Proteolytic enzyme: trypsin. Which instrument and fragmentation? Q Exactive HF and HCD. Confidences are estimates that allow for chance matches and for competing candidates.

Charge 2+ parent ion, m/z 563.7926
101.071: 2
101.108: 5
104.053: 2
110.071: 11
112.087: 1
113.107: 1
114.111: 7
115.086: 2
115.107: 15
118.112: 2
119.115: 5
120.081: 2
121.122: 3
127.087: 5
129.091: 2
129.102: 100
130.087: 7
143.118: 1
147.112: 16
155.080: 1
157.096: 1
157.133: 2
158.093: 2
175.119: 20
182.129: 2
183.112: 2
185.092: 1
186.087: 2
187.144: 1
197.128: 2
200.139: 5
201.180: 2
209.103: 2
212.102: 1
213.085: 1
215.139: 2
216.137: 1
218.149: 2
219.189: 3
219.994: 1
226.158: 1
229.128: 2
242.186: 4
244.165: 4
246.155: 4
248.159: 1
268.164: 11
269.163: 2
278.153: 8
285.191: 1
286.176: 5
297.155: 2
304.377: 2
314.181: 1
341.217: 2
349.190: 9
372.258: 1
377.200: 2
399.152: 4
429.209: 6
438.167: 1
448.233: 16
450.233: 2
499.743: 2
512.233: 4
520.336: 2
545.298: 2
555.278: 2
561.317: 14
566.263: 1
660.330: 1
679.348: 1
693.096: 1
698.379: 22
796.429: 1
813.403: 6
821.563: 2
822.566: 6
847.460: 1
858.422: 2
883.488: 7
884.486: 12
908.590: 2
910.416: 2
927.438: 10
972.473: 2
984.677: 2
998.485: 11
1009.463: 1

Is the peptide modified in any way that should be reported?
No, there is none to report.

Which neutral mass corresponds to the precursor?
In daltons, 1125.571, from (m/z − 1.00728) × 2.

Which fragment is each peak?
m/z 698.379: y6
m/z 175.119: y1
m/z 448.233: y4
m/z 561.317: y5
m/z 110.071: imm(H)
m/z 998.485: y9
m/z 927.438: y8
m/z 813.403: y7
m/z 429.209: b4
m/z 101.108: a1
m/z 200.139: b2
m/z 246.155: y2
m/z 377.200: y3
m/z 104.053: imm(M)
m/z 297.155: b3-NH3
m/z 158.093: y1-NH3
m/z 555.278: prec-NH3²⁺
m/z 182.129: b2-H2O
m/z 499.743: y9²⁺
m/z 229.128: y2-NH3
m/z 183.112: b2-NH3
m/z 910.416: y8-NH3
m/z 112.087: imm(R-NH3)
m/z 679.348: b6
m/z 314.181: b3
m/z 566.263: b5

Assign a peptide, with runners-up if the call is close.
  KANDHLAMAR, 99%